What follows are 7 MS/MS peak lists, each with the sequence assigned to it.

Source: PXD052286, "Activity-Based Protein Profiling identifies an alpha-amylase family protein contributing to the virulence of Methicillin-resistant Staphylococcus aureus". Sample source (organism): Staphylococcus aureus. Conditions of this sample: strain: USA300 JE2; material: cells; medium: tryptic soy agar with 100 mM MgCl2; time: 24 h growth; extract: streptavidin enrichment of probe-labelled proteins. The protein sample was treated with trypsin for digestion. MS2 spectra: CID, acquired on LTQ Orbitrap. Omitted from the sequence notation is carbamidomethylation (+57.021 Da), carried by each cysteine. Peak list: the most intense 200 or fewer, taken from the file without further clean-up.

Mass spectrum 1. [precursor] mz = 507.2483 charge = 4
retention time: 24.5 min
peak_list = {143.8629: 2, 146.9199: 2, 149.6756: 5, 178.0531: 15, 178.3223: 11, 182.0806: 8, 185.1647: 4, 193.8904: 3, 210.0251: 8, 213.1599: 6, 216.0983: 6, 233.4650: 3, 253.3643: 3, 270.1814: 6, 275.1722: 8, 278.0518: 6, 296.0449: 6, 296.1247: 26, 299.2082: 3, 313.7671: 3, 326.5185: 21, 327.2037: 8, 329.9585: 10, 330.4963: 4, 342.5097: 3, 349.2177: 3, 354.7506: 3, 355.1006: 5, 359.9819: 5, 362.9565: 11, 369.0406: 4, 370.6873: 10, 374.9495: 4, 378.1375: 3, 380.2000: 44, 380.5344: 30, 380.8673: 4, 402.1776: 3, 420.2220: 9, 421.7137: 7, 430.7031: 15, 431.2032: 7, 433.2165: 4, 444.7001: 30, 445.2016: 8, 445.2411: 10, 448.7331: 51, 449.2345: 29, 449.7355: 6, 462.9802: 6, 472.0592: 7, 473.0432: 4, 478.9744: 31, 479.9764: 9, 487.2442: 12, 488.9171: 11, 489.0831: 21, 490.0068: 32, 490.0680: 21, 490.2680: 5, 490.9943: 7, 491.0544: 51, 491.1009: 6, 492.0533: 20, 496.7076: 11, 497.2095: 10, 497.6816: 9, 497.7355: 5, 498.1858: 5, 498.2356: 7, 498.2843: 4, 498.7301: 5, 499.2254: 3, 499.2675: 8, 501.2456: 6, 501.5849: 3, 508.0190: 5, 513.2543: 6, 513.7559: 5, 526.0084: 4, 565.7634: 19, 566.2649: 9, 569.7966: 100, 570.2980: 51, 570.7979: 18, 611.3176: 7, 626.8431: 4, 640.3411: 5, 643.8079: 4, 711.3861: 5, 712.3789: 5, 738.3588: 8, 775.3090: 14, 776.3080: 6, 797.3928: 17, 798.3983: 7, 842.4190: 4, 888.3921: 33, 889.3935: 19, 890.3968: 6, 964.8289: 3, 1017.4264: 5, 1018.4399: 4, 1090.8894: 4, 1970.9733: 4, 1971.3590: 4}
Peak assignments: y4 (445.24); y7++ +GTH (370.69); y8++ +V (420.22); y9++ +G (448.73); y10++ +E (513.25); y11++ +I (569.80); y11+++ (380.20); b6 (775.31); b7 +I (888.39); b7++ (444.70); b8++ +I (501.25); b9++ +E (565.76); b11++ +GV (643.81); y11+++ isotope (380.53); y11+++ 2nd isotope (380.87); b7++ isotope (445.20); y9++ isotope (449.23); y9++ 2nd isotope (449.74); y10++ isotope (513.76); b9++ isotope (566.26); y11++ isotope (570.30); y11++ 2nd isotope (570.80); b6 isotope (776.31); b7 isotope (889.39); b7 2nd isotope (890.40)
Best hit: VEHYDMIIEGVGTHPNSK - probable
Explained intensity: 44%
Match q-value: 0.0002
Precursor neutral mass: 2024.964 Da

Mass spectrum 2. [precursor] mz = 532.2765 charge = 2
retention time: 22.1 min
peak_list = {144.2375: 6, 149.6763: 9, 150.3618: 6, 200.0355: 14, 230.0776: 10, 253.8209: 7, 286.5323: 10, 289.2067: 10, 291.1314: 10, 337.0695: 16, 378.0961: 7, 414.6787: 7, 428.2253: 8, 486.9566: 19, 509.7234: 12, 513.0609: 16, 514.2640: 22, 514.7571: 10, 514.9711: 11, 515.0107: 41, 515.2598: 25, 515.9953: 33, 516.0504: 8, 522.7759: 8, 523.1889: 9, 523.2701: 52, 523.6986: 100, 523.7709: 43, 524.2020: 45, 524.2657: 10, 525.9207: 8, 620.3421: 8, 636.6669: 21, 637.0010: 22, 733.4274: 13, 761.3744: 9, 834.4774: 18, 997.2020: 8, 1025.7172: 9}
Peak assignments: y5 (620.34); y6 +I (733.43); y7 +T (834.48); b2 +ND (230.08); prec-H2O++ (523.27); prec-H2O++ isotope (523.77)
Best hit: NDTIM[+15.9949]NIVK - probable
Explained intensity: 21%
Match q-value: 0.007
Precursor neutral mass: 1062.538 Da

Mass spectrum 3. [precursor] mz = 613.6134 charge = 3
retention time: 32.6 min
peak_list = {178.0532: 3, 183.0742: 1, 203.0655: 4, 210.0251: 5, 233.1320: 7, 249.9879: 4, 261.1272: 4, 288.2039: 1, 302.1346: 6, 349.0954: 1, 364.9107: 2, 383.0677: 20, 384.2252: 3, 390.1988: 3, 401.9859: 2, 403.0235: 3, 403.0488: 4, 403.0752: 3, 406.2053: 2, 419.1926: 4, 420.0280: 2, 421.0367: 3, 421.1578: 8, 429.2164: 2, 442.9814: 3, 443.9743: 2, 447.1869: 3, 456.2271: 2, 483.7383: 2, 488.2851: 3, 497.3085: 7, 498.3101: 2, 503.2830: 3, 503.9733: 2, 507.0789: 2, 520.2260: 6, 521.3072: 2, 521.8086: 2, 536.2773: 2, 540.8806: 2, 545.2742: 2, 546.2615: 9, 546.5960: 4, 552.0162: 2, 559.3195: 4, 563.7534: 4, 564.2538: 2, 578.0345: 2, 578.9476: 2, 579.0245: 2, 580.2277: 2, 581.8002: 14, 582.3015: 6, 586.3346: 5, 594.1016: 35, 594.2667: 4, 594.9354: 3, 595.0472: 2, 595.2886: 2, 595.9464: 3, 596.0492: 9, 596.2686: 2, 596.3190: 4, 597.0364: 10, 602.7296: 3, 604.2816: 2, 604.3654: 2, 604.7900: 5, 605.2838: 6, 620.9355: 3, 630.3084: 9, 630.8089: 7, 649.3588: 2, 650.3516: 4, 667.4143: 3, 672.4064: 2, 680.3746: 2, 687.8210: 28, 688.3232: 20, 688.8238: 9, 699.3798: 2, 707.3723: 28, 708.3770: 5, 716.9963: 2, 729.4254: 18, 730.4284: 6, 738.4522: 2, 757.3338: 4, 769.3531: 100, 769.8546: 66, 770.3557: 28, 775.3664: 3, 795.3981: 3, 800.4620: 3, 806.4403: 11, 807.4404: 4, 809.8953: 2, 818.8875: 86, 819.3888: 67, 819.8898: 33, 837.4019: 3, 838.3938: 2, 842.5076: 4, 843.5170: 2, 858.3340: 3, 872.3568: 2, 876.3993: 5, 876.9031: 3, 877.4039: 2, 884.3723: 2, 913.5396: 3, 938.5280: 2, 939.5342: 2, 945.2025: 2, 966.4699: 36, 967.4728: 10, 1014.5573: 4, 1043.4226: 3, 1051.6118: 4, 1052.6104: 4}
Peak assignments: y6 (680.37); y7 +D (795.40); y9++ +LY (536.28); y11++ +GM (630.31); y12++ +D (687.82); y13++ +Y (769.35); y14++ +V (818.89); y14+++ (546.26); y15++ +D (876.40); b2 +SD (203.07); b3 +V (302.13); b5 +YD (580.23); b4-H2O (447.19); y14+++ isotope (546.60); y11++ isotope (630.81); y12++ isotope (688.32); y12++ 2nd isotope (688.82); y13++ isotope (769.85); y13++ 2nd isotope (770.36); y14++ isotope (819.39); y14++ 2nd isotope (819.89); y15++ isotope (876.90); y15++ 2nd isotope (877.40)
Best hit: SDVYDGMLYDAPDHLK - secure
Explained intensity: 52%
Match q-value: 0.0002
Precursor neutral mass: 1837.818 Da

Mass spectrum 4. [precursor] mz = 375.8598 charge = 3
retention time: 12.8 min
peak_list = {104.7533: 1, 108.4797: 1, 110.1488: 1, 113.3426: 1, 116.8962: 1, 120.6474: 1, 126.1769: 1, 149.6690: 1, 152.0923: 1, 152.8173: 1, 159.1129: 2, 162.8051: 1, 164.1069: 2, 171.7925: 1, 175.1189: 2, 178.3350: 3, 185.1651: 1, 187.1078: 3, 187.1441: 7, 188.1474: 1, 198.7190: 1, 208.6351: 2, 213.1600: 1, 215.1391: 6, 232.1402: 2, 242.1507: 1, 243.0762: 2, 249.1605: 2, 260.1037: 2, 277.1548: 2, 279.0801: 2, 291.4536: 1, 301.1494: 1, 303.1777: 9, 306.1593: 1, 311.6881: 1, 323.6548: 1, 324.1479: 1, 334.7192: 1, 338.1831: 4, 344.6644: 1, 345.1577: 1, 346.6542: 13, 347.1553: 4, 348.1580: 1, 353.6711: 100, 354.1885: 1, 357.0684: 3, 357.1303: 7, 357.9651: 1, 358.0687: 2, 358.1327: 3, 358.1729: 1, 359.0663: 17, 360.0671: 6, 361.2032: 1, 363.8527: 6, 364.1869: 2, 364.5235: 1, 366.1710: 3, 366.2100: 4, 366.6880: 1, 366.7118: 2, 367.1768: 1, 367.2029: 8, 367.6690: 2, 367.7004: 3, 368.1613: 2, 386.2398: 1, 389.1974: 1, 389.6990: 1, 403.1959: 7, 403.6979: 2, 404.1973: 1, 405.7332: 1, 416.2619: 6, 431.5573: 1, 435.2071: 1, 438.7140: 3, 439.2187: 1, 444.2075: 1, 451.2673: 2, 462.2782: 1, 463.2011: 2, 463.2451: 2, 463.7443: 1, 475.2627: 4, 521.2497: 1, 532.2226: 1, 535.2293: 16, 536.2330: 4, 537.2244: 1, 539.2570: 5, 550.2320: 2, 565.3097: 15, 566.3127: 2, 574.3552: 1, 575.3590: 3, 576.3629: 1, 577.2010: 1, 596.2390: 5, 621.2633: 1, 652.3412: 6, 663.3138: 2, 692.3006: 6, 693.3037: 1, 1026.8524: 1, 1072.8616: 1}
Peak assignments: y1 +R (175.12); y2 +G (232.14); y3 +A (303.18); y3++ (152.09); y4 +I (416.26); y4++ (208.64); y8++ (405.73); y9++ +D (463.25); b6-H2O (621.26); b7-H2O (692.30); b7-H2O++ (346.65); b8-H2O++ (403.20); b9-H2O++ (438.71); b7-H2O++ isotope (347.16); b8-H2O++ isotope (403.70); b8-H2O++ 2nd isotope (404.20); b9-H2O++ isotope (439.22); y9++ isotope (463.74); b7-H2O isotope (693.30)
Best hit: EADSHVAIAGR - secure
Explained intensity: 17%
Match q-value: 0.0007
Precursor neutral mass: 1124.558 Da

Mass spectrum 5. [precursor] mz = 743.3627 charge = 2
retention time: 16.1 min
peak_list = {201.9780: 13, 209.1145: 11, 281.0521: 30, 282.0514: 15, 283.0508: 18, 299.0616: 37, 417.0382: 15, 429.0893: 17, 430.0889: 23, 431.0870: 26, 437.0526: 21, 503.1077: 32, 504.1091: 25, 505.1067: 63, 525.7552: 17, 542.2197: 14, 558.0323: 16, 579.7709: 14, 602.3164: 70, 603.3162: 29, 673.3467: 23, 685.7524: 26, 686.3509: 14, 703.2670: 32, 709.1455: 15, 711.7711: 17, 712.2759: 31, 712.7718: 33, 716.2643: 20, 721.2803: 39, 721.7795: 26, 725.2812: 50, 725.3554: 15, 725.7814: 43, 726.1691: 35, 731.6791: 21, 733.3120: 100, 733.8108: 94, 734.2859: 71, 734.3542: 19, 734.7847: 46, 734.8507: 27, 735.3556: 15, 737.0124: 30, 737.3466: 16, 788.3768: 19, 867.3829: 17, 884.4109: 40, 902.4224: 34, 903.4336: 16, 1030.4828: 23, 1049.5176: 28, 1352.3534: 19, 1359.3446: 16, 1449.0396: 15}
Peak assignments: y5 (602.32); y6 +A (673.35); y7 +D (788.38); y8 +N (902.42); y9 +Q (1030.48); y10++ +Q (579.77); b8 (884.41); b8-NH3 (867.38); prec-H2O++ (734.35); prec-NH3++ (734.85); y5 isotope (603.32); prec-NH3++ isotope (735.36); y8 isotope (903.43)
Best hit: VDLQQNDAPETQK - secure
Explained intensity: 22%
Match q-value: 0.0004
Precursor neutral mass: 1484.711 Da

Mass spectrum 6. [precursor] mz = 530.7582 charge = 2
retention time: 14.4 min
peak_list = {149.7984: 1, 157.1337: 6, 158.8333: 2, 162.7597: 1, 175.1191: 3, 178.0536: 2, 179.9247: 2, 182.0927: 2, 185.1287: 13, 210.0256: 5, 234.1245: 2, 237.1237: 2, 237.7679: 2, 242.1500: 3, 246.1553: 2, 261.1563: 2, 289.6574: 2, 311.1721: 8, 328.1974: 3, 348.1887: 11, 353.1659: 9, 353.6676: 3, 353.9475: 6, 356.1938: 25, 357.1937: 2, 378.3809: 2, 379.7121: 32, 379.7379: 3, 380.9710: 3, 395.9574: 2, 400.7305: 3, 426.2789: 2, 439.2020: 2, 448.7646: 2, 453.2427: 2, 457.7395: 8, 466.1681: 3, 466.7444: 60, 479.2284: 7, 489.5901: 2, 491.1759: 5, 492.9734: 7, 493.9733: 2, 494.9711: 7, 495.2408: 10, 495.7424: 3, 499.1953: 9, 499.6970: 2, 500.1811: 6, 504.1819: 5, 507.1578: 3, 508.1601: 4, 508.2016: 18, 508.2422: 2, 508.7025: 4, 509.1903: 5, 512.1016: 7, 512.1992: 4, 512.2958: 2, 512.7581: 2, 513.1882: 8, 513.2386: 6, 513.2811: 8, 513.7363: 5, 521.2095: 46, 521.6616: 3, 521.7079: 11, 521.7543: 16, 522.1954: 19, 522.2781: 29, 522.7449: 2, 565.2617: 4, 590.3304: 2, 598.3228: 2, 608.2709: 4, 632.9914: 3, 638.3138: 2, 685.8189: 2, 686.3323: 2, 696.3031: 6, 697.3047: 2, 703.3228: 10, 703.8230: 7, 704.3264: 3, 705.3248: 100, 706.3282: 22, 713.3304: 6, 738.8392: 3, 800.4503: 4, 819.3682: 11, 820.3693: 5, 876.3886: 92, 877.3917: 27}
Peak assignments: y2 +NK (261.16); y3 +S (348.19); y4 +M (479.23); y5 +E (608.27); y6 +P (705.32); y6++ (353.17); y7 +N (819.37); y8 +G (876.39); y9++ +L (495.24); b2 +AL (185.13); b3 +G (242.15); b4 +N (356.19); b5 +P (453.24); b7 +EM (713.33); b6-NH3 (565.26); b7-NH3 (696.30); a2 (157.13); a4 (328.20); prec-H2O++ (521.75); y6++ isotope (353.67); b4 isotope (357.19); y9++ isotope (495.74); b7-NH3 isotope (697.30); y6 isotope (706.33); y7 isotope (820.37); y8 isotope (877.39)
Best hit: ALGNPEMSNK - secure
Explained intensity: 47%
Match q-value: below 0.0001
Precursor neutral mass: 1059.502 Da

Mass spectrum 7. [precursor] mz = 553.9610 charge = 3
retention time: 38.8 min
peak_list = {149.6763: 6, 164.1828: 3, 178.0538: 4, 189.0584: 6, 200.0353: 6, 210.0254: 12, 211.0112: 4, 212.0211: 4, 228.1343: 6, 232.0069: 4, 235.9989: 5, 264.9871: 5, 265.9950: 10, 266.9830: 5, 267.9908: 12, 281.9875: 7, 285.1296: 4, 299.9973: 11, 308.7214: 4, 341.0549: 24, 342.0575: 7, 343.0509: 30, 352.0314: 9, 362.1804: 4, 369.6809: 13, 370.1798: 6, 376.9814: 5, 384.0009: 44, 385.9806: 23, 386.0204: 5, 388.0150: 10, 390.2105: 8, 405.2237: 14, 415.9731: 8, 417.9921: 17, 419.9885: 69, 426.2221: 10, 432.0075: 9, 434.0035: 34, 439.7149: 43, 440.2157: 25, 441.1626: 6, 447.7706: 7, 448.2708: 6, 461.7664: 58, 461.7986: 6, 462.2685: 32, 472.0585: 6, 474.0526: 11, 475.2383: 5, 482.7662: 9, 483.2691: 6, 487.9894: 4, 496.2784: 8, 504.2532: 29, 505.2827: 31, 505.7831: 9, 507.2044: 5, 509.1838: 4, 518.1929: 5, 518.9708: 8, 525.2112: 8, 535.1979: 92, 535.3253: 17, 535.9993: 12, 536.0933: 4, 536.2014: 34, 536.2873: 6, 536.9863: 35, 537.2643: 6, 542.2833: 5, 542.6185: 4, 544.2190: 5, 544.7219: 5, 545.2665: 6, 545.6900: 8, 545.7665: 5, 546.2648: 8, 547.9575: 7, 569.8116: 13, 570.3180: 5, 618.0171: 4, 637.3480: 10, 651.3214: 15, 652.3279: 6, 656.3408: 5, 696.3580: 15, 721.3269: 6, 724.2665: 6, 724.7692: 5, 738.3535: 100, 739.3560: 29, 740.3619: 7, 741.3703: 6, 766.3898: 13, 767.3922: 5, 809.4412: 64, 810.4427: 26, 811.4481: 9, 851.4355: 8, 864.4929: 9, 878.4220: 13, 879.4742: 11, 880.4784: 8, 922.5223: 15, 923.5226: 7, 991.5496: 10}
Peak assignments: y3 +NTR (390.21); y4 +N (504.25); y5 +F (651.32); y6 +S (738.35); y6++ (369.68); y7 +I (851.44); y7++ (426.22); y8++ +I (482.77); b6 (696.36); b7 +I (809.44); b8 +I (922.52); y6-NH3 (721.33); b9-H2O (991.55); prec-H2O+++ (547.96); y6++ isotope (370.18); y8++ isotope (483.27); y5 isotope (652.33); y6 isotope (739.36); y6 2nd isotope (740.36); y6 3rd isotope (741.37); b7 isotope (810.44); b7 2nd isotope (811.45); b8 isotope (923.52)
Best hit: VPEELQIISFNNTR - probable
Explained intensity: 28%
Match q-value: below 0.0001
Precursor neutral mass: 1658.861 Da